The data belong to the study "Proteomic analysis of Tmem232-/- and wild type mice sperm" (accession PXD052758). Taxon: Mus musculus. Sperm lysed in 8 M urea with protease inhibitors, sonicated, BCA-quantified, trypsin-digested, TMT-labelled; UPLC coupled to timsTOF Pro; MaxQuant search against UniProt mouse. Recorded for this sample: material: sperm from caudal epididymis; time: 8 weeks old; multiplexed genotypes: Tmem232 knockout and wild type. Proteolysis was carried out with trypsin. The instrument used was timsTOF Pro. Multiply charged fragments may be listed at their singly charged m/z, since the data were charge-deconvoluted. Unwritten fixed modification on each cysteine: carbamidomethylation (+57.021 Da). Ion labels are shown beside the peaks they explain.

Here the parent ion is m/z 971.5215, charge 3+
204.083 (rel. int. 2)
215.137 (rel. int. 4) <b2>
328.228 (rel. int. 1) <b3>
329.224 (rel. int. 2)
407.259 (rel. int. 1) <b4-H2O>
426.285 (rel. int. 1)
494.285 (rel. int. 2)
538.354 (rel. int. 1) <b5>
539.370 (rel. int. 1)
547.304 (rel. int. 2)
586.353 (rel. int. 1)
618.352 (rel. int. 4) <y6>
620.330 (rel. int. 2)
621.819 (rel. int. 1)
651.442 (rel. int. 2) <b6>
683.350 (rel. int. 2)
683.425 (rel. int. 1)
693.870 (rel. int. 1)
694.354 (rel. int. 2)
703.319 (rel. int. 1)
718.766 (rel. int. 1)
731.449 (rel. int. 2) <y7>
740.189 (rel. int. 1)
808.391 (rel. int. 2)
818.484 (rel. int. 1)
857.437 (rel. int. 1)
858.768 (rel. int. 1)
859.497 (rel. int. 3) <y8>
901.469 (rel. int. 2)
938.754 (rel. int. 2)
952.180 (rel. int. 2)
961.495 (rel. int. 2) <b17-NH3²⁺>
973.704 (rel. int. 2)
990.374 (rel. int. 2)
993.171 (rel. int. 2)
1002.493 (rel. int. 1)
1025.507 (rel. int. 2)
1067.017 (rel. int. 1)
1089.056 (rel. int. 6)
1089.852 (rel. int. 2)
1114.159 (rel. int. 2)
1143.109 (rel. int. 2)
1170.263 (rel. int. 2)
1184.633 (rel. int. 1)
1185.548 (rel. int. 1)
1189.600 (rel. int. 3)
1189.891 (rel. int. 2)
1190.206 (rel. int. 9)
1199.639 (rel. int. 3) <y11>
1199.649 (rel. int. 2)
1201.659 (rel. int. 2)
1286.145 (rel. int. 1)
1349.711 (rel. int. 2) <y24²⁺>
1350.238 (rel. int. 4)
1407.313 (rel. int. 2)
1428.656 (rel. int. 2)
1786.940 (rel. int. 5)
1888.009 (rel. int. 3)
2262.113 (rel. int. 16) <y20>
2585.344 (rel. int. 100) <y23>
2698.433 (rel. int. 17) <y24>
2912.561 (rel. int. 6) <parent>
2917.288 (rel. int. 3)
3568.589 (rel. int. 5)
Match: TIIPLISQCTPKVDFPQDQLATLTGR [90%]
Modified residues: only the fixed ones | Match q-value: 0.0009 | Taxon: Mus musculus